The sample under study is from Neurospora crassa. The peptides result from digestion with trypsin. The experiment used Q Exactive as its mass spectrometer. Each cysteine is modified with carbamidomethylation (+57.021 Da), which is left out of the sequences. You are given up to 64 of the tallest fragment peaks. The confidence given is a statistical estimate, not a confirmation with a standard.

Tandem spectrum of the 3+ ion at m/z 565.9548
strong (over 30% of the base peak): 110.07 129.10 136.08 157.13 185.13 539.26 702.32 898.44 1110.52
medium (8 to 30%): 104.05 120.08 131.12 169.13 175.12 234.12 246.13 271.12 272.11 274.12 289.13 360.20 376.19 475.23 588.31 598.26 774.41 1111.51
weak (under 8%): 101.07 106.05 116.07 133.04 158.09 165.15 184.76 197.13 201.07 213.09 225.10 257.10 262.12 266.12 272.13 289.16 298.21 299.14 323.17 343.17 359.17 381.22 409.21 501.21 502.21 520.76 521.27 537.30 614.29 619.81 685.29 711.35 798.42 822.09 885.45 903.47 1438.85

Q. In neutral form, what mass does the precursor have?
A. The expression (m/z − 1.00728) × 3 evaluates to 1694.843 Da.

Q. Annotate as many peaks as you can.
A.
a_2+	157.13
y_7+	898.44
imm. Y	136.08
y_5+	702.32
y_4+	539.26
b_2+	185.13
y_9+	1110.52
internal CK	289.13
y_1+	175.12
internal IC	274.12
y_3+	376.19
internal PV-CO	169.13
internal IC-CO	246.13
imm. C(cam)	133.04
y_10++	619.81
y_1-NH3+	158.09
b_7+	798.42
internal PD	213.09
y_2-NH3+	272.13
y_2+	289.16
y_5-NH3+	685.29
internal PDPV	409.21
b_3+	298.21
internal CKPD	501.21
internal PV	197.13
y_3-NH3+	359.17

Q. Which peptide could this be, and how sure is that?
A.
  AIICKPDPVYYSNR [99%]

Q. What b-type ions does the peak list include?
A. b2, b3 and b7.

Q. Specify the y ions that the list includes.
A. y1, y2, y3, y4, y5, y7, y9 and y10.

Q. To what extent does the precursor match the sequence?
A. The theoretical m/z is 565.9556, which gives an error of -1.4 ppm.

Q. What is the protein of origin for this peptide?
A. Mitochondrial import receptor subunit tom70 (tom70, P23231), residues 162 to 175.